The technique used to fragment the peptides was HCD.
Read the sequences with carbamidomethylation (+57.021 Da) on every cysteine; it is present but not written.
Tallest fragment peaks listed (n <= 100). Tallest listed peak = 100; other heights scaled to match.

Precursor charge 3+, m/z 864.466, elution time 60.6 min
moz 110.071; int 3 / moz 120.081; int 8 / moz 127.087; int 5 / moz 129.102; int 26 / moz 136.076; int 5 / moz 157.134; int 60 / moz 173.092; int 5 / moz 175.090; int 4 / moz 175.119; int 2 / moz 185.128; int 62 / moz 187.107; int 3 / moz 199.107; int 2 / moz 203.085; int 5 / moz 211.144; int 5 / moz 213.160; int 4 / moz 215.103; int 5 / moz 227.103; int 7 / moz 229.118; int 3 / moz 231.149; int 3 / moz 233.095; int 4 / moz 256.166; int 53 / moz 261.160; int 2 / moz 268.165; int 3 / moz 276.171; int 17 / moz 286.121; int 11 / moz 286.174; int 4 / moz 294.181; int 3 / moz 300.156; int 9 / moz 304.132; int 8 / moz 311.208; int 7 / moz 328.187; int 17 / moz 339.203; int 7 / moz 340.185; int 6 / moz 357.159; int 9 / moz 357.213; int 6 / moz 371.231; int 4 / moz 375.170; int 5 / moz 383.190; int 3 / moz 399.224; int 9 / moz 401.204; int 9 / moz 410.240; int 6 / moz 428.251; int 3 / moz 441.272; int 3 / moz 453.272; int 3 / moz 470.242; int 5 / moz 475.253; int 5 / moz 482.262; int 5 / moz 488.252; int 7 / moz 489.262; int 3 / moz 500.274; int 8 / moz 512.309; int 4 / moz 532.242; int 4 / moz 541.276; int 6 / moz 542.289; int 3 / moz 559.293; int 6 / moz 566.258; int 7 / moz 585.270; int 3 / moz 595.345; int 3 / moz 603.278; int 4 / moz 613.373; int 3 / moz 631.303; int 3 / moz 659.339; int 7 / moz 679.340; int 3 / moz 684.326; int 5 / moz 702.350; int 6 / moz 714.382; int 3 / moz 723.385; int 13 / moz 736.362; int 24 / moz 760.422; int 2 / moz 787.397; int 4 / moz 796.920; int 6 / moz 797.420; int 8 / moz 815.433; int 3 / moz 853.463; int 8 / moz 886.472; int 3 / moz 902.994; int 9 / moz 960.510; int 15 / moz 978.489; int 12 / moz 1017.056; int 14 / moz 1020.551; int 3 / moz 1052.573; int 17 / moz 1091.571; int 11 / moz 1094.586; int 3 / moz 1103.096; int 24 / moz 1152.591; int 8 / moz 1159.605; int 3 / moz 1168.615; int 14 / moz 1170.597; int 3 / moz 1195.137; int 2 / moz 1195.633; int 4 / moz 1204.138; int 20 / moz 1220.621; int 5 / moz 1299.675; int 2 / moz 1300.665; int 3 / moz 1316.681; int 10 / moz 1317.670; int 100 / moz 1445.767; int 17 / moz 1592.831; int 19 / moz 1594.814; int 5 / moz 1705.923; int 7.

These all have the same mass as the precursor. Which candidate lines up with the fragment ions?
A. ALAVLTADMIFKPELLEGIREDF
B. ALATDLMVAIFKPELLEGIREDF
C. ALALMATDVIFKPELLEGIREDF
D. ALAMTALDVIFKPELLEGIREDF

Answer D: ALAMTALDVIFKPELLEGIREDF. In terms of matched b and y ions, the counts are 19 for A, 21 for B, 22 for C and 27 for D.

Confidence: 99%
Peak assignments:
120.081	F immonium
157.134	a2
173.092	internal-TA
175.090	internal-AM-CO
185.128	b2
187.107	internal-DV-CO
199.107	internal-PE-CO
203.085	internal-AM
213.160	internal-VI
215.103	internal-DV
227.103	internal-PE
229.118	internal-LD
233.095	internal-MT
256.166	b3
261.160	internal-IF
268.165	internal-TAL-H2O
276.171	internal-FK
286.121	internal-AMT-H2O
286.174	internal-TAL
300.156	internal-ALD
304.132	internal-AMT
328.187	internal-LDV
340.185	internal-PEL
375.170	internal-AMTA
399.224	internal-ALDV
401.204	internal-TALD
441.272	internal-LDVI
453.272	internal-PELL
470.242	b5-H2O
475.253	internal-DVIF
488.252	b5
541.276	b6-H2O
559.293	b6
566.258	y4
659.339	y11 2+
679.340	y5
714.382	y12-H2O 2+
723.385	y12 2+
736.362	y6
787.397	b8
796.920	y13 2+
797.420	y13 2+ isotope
853.463	y14 2+
886.472	b9
902.994	y15 2+
960.510	y16 2+
978.489	y8
1017.056	y17 2+
1052.573	y18 2+
1091.571	y9
1094.586	y19-NH3 2+
1103.096	y19 2+
1159.605	y20-H2O 2+
1168.615	y20 2+
1195.137	y21-H2O 2+
1195.633	y21-H2O 2+ isotope
1204.138	y21 2+
1220.621	y10
1317.670	y11
1445.767	y12
1592.831	y13
1705.923	y14